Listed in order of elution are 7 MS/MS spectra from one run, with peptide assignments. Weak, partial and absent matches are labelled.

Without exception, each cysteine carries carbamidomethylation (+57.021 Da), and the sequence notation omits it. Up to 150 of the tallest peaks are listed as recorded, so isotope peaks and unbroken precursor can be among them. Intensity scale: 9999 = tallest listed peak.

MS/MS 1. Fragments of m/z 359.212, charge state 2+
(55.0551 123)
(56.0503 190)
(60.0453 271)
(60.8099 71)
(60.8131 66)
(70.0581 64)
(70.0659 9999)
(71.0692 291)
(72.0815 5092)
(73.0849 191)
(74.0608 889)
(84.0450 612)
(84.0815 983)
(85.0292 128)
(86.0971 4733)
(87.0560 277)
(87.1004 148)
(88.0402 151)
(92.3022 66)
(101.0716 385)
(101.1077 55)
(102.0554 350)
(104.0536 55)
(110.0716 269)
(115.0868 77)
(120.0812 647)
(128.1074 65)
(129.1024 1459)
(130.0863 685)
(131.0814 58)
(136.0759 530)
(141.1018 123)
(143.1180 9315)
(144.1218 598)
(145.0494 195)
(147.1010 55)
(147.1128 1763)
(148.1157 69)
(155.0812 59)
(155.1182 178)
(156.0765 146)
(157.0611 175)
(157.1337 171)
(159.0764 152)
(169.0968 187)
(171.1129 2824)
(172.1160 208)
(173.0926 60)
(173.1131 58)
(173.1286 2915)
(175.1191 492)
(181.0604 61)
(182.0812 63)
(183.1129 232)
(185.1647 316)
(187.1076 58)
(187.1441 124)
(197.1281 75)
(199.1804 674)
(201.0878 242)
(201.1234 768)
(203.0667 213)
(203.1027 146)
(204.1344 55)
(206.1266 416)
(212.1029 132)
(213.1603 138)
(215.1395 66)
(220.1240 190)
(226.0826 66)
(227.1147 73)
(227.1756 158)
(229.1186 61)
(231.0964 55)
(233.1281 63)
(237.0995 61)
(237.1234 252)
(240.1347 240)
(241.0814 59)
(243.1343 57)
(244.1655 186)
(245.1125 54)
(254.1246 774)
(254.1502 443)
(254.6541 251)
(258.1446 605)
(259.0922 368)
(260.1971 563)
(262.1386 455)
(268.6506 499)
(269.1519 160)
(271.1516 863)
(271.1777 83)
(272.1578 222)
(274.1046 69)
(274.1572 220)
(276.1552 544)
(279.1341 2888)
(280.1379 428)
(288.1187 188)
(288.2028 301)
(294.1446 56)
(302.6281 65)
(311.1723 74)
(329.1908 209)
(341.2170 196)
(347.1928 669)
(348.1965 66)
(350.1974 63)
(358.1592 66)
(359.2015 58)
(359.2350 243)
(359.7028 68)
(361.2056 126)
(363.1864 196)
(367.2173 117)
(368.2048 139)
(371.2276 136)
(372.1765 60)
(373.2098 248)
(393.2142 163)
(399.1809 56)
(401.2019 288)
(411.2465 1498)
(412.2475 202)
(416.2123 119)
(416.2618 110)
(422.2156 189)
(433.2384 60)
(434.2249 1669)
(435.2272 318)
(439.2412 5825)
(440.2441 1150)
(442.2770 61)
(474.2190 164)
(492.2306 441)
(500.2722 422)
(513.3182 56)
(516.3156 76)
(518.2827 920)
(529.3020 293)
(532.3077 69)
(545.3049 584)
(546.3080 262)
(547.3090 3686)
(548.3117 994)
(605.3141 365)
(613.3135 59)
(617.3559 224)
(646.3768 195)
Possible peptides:
- AVLSAEK (confidence 0.99)
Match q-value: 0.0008
Matched peaks: imm. S at 60.0453, imm. V at 72.0815, imm. V isotope at 73.0849, imm. E-H2O at 84.0450, imm. K-NH3 at 84.0815, imm. L/I at 86.0971, imm. L/I isotope at 87.1004, imm. K at 101.1077, imm. E at 102.0554, y(1)-H2O at 129.1024, y(1)-NH3 at 130.0863, internal SA-CO at 131.0814, a(2) at 143.1180, a(2) isotope at 144.1218, y(1) at 147.1128, y(1) isotope at 148.1157, internal SA at 159.0764, b(2) at 171.1129, b(2) isotope at 172.1160, internal AE-CO at 173.0926, internal LS-CO at 173.1286, internal LS-H2O at 183.1129, internal VL-CO at 185.1647, internal AE at 201.0878, internal LS at 201.1234, internal VL at 213.1603, y(2)-H2O at 258.1446, y(5)^2 at 274.1572, y(2) at 276.1552, internal SAE at 288.1187, y(3) at 347.1928, y(3) isotope at 348.1965, b(4) at 371.2276, internal LSAE at 401.2019, y(4)-H2O at 416.2123, y(4) at 434.2249, y(4) isotope at 435.2272, y(5)-H2O at 529.3020, y(5) at 547.3090, y(5) isotope at 548.3117, y(6) at 646.3768

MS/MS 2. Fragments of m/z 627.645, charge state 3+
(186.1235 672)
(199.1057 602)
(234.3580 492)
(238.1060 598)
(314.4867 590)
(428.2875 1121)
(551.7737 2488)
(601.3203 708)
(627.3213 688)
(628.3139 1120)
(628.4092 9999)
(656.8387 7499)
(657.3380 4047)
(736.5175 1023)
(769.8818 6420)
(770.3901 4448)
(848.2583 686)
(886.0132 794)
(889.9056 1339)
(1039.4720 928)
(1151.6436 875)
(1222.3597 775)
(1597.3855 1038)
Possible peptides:
- LDNPEPISNGRPQSNSR (confidence 0.60)
Matched peaks: y(10)^2 at 551.7737, y(12)^2 at 656.8387, y(12)^2 isotope at 657.3380, y(14)^2 at 769.8818, y(14)^2 isotope at 770.3901

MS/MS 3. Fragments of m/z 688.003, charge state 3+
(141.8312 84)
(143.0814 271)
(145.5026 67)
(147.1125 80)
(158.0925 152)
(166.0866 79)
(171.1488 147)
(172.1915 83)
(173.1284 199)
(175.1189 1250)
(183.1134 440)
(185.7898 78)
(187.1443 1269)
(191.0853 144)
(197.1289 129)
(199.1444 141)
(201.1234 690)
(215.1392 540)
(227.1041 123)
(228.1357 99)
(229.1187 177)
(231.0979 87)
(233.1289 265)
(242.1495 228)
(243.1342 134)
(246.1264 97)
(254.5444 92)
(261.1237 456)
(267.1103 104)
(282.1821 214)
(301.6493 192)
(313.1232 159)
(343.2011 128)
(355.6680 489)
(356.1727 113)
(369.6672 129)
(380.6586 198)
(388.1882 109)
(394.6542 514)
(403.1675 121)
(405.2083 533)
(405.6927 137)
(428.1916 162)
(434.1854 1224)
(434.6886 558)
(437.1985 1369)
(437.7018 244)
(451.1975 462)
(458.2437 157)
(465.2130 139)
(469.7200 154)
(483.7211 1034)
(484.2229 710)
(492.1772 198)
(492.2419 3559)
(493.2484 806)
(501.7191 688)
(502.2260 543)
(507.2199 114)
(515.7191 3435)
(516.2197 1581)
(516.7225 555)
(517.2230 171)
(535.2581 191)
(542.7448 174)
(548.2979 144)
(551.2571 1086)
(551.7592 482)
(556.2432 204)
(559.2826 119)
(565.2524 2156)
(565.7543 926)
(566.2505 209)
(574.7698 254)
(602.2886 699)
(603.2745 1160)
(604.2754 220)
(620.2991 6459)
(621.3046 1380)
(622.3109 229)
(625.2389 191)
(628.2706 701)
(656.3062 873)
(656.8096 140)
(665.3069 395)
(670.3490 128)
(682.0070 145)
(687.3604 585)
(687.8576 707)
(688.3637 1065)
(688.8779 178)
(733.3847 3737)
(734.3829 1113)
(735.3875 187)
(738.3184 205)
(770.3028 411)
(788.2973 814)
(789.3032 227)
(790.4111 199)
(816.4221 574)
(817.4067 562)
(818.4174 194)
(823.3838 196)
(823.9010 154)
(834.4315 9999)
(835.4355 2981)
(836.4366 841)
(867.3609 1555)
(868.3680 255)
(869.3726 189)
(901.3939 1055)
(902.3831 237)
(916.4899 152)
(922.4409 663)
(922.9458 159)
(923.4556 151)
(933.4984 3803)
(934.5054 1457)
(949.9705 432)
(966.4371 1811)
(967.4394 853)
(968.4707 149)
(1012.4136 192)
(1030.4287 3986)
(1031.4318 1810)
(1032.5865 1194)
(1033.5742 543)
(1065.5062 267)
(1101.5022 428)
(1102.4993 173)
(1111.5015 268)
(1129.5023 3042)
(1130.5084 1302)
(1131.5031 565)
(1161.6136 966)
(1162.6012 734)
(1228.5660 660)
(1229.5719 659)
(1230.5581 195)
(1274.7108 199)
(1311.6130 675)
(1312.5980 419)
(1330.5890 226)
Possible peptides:
- YPTEHCIEVVTLQSTER (confidence 0.99)
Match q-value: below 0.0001
Matched peaks: y(1)-NH3 at 158.0925, internal VV-CO at 171.1488, internal VT-CO at 173.1284, y(1) at 175.1189, internal VT-H2O at 183.1134, internal TL-CO at 187.1443, internal TL-H2O at 197.1289, internal VV at 199.1444, internal VT at 201.1234, internal TL at 215.1392, internal EV at 229.1187, internal TE at 231.0979, a(2) at 233.1289, internal LQ at 242.1495, internal IE at 243.1342, b(2) at 261.1237, internal EH at 267.1103, y(5)-H2O^2 at 301.6493, b(6)^2 at 394.6542, internal CIE at 403.1675, y(3) at 405.2083, b(7)^2 at 451.1975, y(8)-H2O^2 at 458.2437, y(4) at 492.2419, y(4) isotope at 493.2484, b(8)^2 at 515.7191, b(8)^2 isotope at 516.2197, b(8)^2 2nd isotope at 516.7225, b(8)^2 3rd isotope at 517.2230, b(9)-H2O^2 at 556.2432, b(9)^2 at 565.2524, b(9)^2 isotope at 565.7543, b(9)^2 2nd isotope at 566.2505, y(5)-H2O at 602.2886, y(5)-NH3 at 603.2745, y(5)-NH3 isotope at 604.2754, y(5) at 620.2991, y(5) isotope at 621.3046, y(5) 2nd isotope at 622.3109, internal PTEHC at 625.2389, b(5) at 628.2706, b(11)-H2O^2 at 656.3062, b(11)-H2O^2 isotope at 656.8096, b(11)^2 at 665.3069, y(6) at 733.3847, y(6) isotope at 734.3829, y(6) 2nd isotope at 735.3875, internal PTEHCI at 738.3184, b(6) at 788.2973, b(6) isotope at 789.3032, y(7)-H2O at 816.4221, y(7)-NH3 at 817.4067, y(7)-NH3 isotope at 818.4174, y(7) at 834.4315, y(7) isotope at 835.4355, y(7) 2nd isotope at 836.4366, b(7) at 901.3939, y(8) at 933.4984, y(8) isotope at 934.5054, y(16)^2 at 949.9705, b(8)-H2O at 1012.4136, b(8) at 1030.4287, b(8) isotope at 1031.4318, a(9) at 1101.5022, a(9) isotope at 1102.4993, b(9) at 1129.5023, b(9) isotope at 1130.5084, b(9) 2nd isotope at 1131.5031, y(10) at 1161.6136, b(10) at 1228.5660, b(10) isotope at 1229.5719, b(11)-H2O at 1311.6130

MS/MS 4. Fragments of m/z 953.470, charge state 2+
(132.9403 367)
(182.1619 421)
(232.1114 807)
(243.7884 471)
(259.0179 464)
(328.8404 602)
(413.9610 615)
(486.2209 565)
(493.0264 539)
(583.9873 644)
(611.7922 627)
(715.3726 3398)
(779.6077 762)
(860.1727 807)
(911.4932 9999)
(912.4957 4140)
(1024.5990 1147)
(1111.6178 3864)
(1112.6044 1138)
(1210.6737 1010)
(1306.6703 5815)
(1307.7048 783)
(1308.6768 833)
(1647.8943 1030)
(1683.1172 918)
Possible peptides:
- CVDSSFVSLPVPESNLR (confidence 0.90)
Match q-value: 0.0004
Matched peaks: a(2) at 232.1114, y(6) at 715.3726, y(8) at 911.4932, y(8) isotope at 912.4957, y(9) at 1024.5990, y(10) at 1111.6178, y(11) at 1210.6737

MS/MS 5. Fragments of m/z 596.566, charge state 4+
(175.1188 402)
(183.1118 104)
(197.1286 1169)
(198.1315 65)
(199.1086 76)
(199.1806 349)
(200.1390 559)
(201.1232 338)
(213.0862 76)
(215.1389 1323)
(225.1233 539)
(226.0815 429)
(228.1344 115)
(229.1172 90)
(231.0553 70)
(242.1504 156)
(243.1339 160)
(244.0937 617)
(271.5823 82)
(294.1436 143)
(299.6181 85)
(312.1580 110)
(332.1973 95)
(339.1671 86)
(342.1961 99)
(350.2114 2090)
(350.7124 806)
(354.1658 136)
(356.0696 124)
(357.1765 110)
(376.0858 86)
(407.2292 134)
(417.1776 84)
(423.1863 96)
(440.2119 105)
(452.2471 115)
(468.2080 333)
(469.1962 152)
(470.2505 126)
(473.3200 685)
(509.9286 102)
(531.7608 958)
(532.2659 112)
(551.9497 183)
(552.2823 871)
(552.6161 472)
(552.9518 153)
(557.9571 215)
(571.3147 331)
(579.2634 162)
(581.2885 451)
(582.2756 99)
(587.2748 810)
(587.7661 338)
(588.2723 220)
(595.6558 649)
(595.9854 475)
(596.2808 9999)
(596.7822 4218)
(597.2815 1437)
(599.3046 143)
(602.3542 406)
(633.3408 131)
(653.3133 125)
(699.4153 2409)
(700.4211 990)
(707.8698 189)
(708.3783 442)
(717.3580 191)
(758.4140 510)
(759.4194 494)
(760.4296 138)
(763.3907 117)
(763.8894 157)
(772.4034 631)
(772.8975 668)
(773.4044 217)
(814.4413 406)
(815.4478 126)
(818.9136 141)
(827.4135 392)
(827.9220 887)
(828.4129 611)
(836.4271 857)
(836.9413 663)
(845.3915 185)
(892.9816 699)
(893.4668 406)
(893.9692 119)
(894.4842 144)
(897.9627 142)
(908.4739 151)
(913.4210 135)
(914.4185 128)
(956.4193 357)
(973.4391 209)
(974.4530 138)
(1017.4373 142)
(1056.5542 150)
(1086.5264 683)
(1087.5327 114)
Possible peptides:
- ELENIIQETEKELDPEGLRK (confidence 0.99)
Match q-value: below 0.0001
Matched peaks: y(3)-NH3^2 at 200.1390, internal LD-CO at 201.1232, internal DP at 213.0862, a(2) at 215.1389, b(2)-H2O at 225.1233, internal EN-H2O at 226.0815, internal NI at 228.1344, internal LD at 229.1172, internal IQ at 242.1504, b(2) at 243.1339, internal EN at 244.0937, internal LEN-H2O at 339.1671, y(6)^2 at 350.2114, y(6)^2 isotope at 350.7124, b(3)-H2O at 354.1658, internal LEN at 357.1765, b(4)-H2O at 468.2080, b(4)-NH3 at 469.1962, y(4) at 473.3200, y(14)^3 at 557.9571, b(5)-H2O at 581.2885, b(5)-NH3 at 582.2756, b(5) at 599.3046, y(16)^3 at 633.3408, y(6) at 699.4153, y(6) isotope at 700.4211, y(13)-H2O^2 at 763.3907, y(13)-NH3^2 at 763.8894, y(13)^2 at 772.4034, y(7) at 814.4413, y(7) isotope at 815.4478, y(14)-NH3^2 at 827.9220, y(14)^2 at 836.4271, y(15)^2 at 892.9816

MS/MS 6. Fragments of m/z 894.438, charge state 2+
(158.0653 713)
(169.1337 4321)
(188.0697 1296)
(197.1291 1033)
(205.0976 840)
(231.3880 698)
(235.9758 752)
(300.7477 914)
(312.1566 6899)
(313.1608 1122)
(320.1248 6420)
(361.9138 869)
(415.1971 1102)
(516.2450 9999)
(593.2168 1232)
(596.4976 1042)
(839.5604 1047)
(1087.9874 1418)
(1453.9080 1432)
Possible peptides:
- LWDVSCDLLGLPVDW (confidence 0.90)
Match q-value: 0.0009
Matched peaks: internal PV-CO at 169.1337, internal PV at 197.1291, y(1) at 205.0976, internal PVD at 312.1566, internal PVD isotope at 313.1608, y(2) at 320.1248, b(3) at 415.1971, y(4) at 516.2450

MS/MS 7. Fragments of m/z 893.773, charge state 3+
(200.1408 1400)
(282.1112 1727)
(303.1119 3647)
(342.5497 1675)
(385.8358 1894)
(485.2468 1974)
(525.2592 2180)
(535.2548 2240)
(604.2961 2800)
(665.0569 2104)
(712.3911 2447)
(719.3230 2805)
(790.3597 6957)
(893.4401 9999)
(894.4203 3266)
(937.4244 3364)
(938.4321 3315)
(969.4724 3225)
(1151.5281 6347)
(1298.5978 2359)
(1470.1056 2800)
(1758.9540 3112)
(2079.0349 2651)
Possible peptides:
- DPSLVVTGEALDALFDVFADGEAAEK (confidence 0.90)
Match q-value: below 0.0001
Matched peaks: b(3)-H2O at 282.1112, y(6) at 604.2961, b(7) at 712.3911, y(7) at 719.3230, y(8) at 790.3597, y(9) at 937.4244, y(9) isotope at 938.4321, y(11) at 1151.5281, y(12) at 1298.5978

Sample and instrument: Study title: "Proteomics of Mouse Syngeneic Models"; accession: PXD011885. The analysed material came from Mus musculus. Sample details: strain: EMT6; tumor type: breast cancer; extract: membrane-enriched fraction. The digesting enzyme was trypsin. Tandem mass spectra were obtained on Q Exactive by means of HCD fragmentation.